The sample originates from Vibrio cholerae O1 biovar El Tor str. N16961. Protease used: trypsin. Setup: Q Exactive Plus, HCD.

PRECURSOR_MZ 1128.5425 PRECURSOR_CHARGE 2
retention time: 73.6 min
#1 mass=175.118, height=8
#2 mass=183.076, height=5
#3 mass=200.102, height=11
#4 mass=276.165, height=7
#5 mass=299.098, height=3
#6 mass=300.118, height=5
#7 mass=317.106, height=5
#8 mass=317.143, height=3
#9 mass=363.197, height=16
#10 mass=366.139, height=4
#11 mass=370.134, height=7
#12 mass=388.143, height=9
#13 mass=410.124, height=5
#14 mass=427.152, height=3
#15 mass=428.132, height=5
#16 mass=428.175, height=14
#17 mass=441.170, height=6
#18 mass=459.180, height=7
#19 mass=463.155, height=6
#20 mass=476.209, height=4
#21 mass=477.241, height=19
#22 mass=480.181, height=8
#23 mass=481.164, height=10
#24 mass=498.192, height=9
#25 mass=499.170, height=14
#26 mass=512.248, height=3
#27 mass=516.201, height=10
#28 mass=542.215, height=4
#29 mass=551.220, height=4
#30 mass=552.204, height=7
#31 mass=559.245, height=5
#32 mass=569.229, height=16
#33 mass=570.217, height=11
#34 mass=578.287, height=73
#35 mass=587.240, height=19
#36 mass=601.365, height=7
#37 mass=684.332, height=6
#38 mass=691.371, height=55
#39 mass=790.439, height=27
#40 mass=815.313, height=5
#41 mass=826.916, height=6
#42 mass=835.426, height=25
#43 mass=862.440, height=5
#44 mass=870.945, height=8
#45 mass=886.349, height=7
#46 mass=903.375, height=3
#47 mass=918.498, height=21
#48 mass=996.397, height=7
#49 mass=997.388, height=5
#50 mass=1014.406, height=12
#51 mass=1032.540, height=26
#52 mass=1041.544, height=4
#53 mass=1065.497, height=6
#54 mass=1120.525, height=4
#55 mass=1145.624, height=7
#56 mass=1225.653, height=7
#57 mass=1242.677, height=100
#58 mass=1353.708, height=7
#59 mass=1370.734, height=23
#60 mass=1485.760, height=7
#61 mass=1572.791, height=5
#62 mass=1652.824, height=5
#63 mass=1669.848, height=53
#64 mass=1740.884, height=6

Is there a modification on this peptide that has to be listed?
No, none to report.

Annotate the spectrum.
y1 = 175.118; y2 = 276.165; y3 = 363.197; y4 = 477.241; y5 = 578.287; y6 = 691.371; y7 = 790.439; y8 = 918.498; y9 = 1032.540; y10 = 1145.624; y11 = 1242.677; y12 = 1370.734; y13 = 1485.760; y14 = 1572.791; y15 = 1669.848; y15^2 = 835.426; y16 = 1740.884; y16^2 = 870.945; b2 = 200.102; b6 = 516.201; b7 = 587.240; b10 = 886.349; b11 = 1014.406; y11-17 = 1225.653; y12-17 = 1353.708; y15-17 = 1652.824; y15-17^2 = 826.916; b2-17 = 183.076; b6-18 = 498.192; b7-18 = 569.229; b7-17 = 570.217; b11-18 = 996.397; b11-17 = 997.388; a7 = 559.245; int(PSD) = 300.118; int(GGSD) = 317.106; int(PSDQ) = 428.175

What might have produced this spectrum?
{"AQGGSDAPSDQPLNQVITNSTR": 0.99}

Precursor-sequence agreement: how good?
Expected m/z 1128.5462; deviation -3.3 ppm.

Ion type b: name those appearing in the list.
b2, b6, b7, b10 and b11.

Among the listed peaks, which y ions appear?
y1, y2, y3, y4, y5, y6, y7, y8, y9, y10, y11, y12, y13, y14, y15 and y16.

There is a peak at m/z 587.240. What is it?
That peak, m/z 587.240, is b7: the first 7 residues (AQGGSDA), charge 1+.